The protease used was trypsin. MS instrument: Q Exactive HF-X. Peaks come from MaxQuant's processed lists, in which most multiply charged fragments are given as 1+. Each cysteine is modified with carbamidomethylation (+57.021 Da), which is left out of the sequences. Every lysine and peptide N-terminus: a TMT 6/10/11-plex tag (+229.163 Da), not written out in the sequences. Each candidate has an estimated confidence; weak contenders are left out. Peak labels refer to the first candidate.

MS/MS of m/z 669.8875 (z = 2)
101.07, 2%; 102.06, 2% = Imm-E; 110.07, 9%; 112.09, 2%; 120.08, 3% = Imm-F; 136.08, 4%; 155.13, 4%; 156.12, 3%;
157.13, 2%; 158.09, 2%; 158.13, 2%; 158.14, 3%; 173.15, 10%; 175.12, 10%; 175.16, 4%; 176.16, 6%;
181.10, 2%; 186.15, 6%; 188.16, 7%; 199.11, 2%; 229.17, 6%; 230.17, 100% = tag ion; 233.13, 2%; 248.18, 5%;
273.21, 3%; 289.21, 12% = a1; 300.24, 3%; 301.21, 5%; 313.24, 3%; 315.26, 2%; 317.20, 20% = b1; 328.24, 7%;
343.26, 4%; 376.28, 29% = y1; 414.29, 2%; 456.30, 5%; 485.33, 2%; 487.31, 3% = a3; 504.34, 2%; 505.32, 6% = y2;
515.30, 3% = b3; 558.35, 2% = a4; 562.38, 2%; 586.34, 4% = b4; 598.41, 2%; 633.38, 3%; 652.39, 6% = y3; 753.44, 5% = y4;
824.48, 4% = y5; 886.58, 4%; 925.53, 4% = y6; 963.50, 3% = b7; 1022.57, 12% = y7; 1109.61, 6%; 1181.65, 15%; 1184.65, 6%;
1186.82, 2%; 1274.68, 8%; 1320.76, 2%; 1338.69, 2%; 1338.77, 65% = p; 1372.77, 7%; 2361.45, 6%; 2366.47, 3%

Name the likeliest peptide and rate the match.
1. SPTATFEK: confident, 99%

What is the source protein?
Vasculin-like protein 1 (GPBP1L1, Q9HC44), residues 21 to 28.

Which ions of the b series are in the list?
b1, b3, b4 and b7.

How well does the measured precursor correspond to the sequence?
Calculated m/z: 669.8871; error: +0.6 ppm.